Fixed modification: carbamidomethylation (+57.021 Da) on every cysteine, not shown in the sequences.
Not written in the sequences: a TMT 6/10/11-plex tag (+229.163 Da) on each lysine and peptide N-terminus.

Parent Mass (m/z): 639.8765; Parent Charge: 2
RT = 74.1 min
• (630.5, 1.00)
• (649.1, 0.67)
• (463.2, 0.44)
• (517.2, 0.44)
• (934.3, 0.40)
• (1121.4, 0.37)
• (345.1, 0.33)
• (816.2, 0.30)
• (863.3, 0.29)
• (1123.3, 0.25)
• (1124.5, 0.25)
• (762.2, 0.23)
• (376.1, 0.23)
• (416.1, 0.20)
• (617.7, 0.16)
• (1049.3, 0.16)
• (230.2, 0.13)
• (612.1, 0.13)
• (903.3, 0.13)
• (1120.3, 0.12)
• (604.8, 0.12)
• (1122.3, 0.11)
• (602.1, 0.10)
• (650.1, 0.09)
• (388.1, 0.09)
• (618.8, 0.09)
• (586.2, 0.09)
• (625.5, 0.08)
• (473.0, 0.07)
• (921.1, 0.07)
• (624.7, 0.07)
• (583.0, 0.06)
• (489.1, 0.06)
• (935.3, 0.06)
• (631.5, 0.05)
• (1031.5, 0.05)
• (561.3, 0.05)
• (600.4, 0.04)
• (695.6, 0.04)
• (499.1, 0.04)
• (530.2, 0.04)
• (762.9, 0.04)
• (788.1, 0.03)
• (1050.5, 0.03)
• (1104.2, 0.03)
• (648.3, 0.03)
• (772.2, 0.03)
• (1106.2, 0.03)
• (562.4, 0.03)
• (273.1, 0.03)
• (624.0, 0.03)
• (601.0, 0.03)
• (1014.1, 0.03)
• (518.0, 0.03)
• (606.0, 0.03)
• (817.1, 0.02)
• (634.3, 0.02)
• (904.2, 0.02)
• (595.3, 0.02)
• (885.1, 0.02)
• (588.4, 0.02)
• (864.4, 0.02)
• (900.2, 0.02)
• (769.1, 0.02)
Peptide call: DATIWSK
Probability correct: 99%
Modifications: only the fixed ones
Molecular formula: C53[13C]8H97N11[15N]2O16
Calculated monoisotopic mass: 1277.7385 Da
Mass error: -0.1 ppm
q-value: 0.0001
Organism: Mus musculus
Measured neutral mass: 1277.738 Da
Labelled peaks: 630.5 prec-H2O++; 649.1 y3; 463.2 y2; 517.2 b3; 934.3 y6; 345.1 b1; 816.2 b5; 863.3 y5; 762.2 y4; 376.1 y1; 416.1 b2; 612.1 b4-H2O; 903.3 b6; 602.1 a4; 650.1 y3 M+1; 388.1 a2; 489.1 a3; 935.3 y6 M+1; 499.1 b3-H2O; 817.1 b5 M+1; 904.2 b6 M+1; 864.4 y5 M+1

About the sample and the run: Origin (species): Mus musculus. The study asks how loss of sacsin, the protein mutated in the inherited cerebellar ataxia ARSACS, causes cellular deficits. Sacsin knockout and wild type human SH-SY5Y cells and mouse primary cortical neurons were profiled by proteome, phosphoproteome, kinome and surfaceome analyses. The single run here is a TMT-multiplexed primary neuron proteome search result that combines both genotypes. Protein digestion was performed with trypsin. For these spectra the fragmentation method was CID. Fragment tolerance: 0.5 m/z.